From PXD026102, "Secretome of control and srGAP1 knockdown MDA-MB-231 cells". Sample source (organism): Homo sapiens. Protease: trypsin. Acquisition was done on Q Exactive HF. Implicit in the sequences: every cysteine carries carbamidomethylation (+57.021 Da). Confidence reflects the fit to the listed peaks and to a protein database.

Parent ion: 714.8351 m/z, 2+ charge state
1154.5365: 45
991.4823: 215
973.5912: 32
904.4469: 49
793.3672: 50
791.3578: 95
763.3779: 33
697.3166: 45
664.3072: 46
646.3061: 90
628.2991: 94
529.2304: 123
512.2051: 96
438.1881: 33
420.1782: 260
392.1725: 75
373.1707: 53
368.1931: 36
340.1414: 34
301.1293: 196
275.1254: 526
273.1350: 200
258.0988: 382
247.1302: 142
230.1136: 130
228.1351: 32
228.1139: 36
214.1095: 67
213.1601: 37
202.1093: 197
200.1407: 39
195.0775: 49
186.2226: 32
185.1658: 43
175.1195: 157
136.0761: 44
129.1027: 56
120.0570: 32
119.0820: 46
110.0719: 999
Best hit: HHYSLYVHGCR
Posterior probability: 0.99
Modifications: only the fixed ones | Formula: C63H89N21O16S | Mass error: +2.8 ppm | Backbone bonds with an ion: 9 of 10 | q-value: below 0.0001 | Protein match: Calsyntenin-1 (CLSTN1, O94985) | Location: 416-426 | Protein's organism: Homo sapiens | Residues whose order the peaks leave open: G9-C10
Peak identities: 110.0719: Imm-H; 136.0761: Imm-Y; 175.1195: y1; 247.1302: a2; 273.1350: int(HY-CO); 275.1254: b2; 301.1293: int(HY); 392.1725: y3; 420.1782: b3-H2O; 438.1881: b3; 512.2051: y4-NH3; 529.2304: y4; 628.2991: y5; 646.3061: y10 2+; 791.3578: y6; 904.4469: y7; 991.4823: y8; 1154.5365: y9